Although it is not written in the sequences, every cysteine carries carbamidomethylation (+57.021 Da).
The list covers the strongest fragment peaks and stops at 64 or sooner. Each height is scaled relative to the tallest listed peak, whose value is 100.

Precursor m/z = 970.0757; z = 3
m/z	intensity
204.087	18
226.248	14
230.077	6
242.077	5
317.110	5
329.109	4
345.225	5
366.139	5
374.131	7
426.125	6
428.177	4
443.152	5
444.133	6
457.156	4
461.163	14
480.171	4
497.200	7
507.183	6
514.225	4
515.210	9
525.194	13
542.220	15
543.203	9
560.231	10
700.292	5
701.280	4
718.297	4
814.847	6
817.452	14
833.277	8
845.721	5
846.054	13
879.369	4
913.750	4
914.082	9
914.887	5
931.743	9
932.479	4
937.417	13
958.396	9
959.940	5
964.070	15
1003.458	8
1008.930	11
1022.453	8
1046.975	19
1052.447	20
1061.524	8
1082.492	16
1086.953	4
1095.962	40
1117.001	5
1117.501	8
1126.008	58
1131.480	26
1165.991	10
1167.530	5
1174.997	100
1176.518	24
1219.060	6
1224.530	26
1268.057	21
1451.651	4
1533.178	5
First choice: GSDNSVSASSSTAERES[+79.9663]DEDSSNALAVR
Conf.: very strong
Elemental formula: C108H179N36O56P
Monoisotopic mass: 2907.2003 Da
Backbone bonds with an ion: 14 of 27
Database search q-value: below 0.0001
Fragment ions: int. DN at 230.077; b3-H2O at 242.077; int. SDN at 317.110; y3 at 345.225; b4 at 374.131; b5-H2O at 443.152; b5-NH3 at 444.133; b5 at 461.163; b6-H2O at 542.220; b6-NH3 at 543.203; b6 at 560.231; b8-H2O at 700.292; b8-NH3 at 701.280; b8 at 718.297; y14²⁺ at 814.847; y8 at 817.452; y15²⁺ at 879.369; y16²⁺ at 914.887; y9 at 932.479; precursor-H3PO4³⁺ at 937.417; y18-H3PO4²⁺ at 959.940; precursor-H2O³⁺ at 964.070; y19-H3PO4²⁺ at 1003.458; y18²⁺ at 1008.930; y20-H3PO4²⁺ at 1046.975; y19²⁺ at 1052.447; y10 at 1061.524; y21-H3PO4²⁺ at 1082.492; y20-H2O²⁺ at 1086.953; y20²⁺ at 1095.962; y22-H3PO4²⁺ at 1126.008; y21²⁺ at 1131.480; y22-H2O²⁺ at 1165.991; y22²⁺ at 1174.997; y24-H3PO4²⁺ at 1219.060; y23²⁺ at 1224.530; y24²⁺ at 1268.057

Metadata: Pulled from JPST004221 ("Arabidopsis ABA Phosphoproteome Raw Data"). Species of origin: Arabidopsis thaliana. Recorded for this sample: strain: Col-0; genotype: wild type; material: shoot; treatment: abscisic acid (ABA); dose: 50 µM; time: 90 min; extract: phosphopeptide enrichment (HAMMOC). The protease used was trypsin. The fragmentation method was HCD, and the measurements were made on Q Exactive.